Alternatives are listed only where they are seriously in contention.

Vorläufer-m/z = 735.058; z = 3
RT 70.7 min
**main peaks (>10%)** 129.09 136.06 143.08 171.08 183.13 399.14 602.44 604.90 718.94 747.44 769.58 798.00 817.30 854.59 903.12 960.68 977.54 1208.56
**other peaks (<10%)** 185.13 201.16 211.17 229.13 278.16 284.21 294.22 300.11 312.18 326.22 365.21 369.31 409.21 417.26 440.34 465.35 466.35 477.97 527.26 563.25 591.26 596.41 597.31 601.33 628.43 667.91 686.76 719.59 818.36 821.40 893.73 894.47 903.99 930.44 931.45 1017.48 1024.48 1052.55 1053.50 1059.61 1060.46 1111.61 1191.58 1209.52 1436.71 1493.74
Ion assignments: 294.22 y2; 365.21 y3; 183.13 y3^2; 1111.61 y9; 1208.56 y10; 604.90 y10^2; 1436.71 y12; 718.94 y12^2; 1493.74 y13; 747.44 y13^2; 798.00 y14^2; 903.12 y16^2; 602.44 y16^3; 960.68 y17^2; 1052.55 y19^2; 171.08 b2; 284.21 b3; 399.14 b4; 628.43 b12^2; 129.09 y1-18; 930.44 y8-18; 1191.58 y10-17; 591.26 b6-18; 977.54 b10-18; 143.08 a2; 854.59 y15^2 or b16-18^2; 136.06 immonium Y; 1209.52 y10+i
Proposed sequence: VALDPLTGPMPYQGRELAFK
Confidence: very strong, 99%
Elemental formula: C101H159N25O28S
Calculated mass: 2202.1507 Da
Matched intensity: 67%
Cleavages seen: 12 of 19
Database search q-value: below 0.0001
Observed mass: 2202.152 Da
Stretches of unproven order: P5-L6, P9-M10, Q13-L17, F19-K20

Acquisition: Digested with trypsin. The spectra come from Orbitrap Fusion, and fragmentation was by HCD. MS2 resolution: low (0.5 m/z tolerance).